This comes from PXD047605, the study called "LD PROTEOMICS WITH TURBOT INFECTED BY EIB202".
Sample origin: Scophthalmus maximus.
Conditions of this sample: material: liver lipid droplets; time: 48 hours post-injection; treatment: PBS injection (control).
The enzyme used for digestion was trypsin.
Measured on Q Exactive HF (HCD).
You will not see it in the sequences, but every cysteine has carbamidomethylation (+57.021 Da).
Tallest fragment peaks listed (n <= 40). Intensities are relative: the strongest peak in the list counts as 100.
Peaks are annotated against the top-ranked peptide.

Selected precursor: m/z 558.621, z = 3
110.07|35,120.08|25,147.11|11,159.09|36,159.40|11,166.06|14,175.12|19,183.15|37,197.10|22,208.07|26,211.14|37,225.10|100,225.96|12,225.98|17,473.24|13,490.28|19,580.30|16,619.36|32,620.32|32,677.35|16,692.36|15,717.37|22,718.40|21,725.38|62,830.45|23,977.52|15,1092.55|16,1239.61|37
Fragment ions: immonium H at 110.07, immonium F at 120.08, y1 at 175.12, internal PL-28 at 183.15, a2 at 197.10, internal PL at 211.14, b2 at 225.10, internal PLFD at 473.24, y4 at 580.30, y9^2 at 620.32, y5 at 717.37, y11^2 at 725.38, y6 at 830.45, y7 at 977.52, y8 at 1092.55, y9 at 1239.61
Leading candidate: SHPLFDFIHELYR
Estimated confidence: almost certain
PTMs: none | Molecular formula: C80H112N20O20 | Calculated mass: 1672.8362 Da | Bond coverage: 8 of 12 | Order not fixed by the main ion series: S1-H2, P3-L4, E10-Y12